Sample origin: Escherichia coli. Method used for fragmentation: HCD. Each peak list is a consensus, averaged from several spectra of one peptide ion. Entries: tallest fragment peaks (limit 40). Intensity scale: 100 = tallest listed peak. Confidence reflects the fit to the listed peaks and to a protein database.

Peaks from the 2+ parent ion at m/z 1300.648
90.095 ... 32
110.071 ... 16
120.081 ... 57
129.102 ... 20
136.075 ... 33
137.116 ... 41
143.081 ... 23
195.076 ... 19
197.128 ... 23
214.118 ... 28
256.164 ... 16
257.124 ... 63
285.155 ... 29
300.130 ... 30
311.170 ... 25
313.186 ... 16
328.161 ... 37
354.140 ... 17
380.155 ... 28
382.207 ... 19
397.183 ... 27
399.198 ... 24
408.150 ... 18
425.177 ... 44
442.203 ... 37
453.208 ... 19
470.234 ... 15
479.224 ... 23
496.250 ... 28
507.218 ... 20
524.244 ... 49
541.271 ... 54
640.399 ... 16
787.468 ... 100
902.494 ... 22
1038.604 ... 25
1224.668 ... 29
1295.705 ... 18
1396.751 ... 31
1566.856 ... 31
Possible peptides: {"AANANVVF(deam)FDGITAGEK(deam)DFSALIAR(cit)": "possible"}
Interpreted peaks: imm F at 120.08 | b2 at 143.08 | b3 at 257.12 | int ANV at 285.16 | int NAN at 300.13 | int NVV at 313.19 | b4 at 328.16 | int NANV at 399.20 | b5-NH3 at 425.18 | b5 at 442.20 | b6-NH3 at 524.24 | b6 at 541.27